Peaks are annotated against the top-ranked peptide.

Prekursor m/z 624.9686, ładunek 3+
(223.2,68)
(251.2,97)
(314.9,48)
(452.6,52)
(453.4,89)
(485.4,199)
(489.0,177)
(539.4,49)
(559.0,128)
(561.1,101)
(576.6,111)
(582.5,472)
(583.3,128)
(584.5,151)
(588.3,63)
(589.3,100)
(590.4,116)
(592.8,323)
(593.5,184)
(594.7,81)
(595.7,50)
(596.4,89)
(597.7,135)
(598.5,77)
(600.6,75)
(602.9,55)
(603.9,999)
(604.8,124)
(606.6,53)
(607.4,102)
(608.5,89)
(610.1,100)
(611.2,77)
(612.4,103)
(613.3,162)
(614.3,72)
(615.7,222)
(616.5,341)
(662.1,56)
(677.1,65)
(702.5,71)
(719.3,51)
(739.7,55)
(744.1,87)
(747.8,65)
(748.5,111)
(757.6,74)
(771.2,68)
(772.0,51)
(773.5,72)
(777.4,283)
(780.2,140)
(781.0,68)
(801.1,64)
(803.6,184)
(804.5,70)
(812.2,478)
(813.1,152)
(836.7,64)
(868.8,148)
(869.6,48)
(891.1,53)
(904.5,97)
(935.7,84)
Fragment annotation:
y6	757.6
y7	904.5
y10^2+	662.1
y11^2+	719.3
y12^2+	747.8
y13^2+	812.2
y14^2+	868.8
b2	251.2
b8^2+	485.4
b9^2+	559.0
b10^2+	607.4
a2	223.2
Rank 1: HIQGDRM[+15.9949]DFPEVERK [0.99]
Calculated mass: 1871.8948 Da
Matched intensity: 19%
Source protein: 38 kDa ribosome-associated protein (Rap38, Q6Y682)
Residues: 116-130
Organism: Chlamydomonas reinhardtii
Observed mass: 1871.884 Da

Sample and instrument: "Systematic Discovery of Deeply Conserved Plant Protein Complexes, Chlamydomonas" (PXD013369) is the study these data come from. Species: Chlamydomonas reinhardtii. Experimental condition: run type: fraction series; strain: UTEX 2337 (cell wall-less); material: whole cells; extract: nuclear extract (CelLytic PN kit); method: size exclusion fractionation (BioSep-SEC-s4000), Orbitrap Fusion; fraction: 34. The digest was prepared with trypsin. Fragment m/z values are accurate only to about 0.5.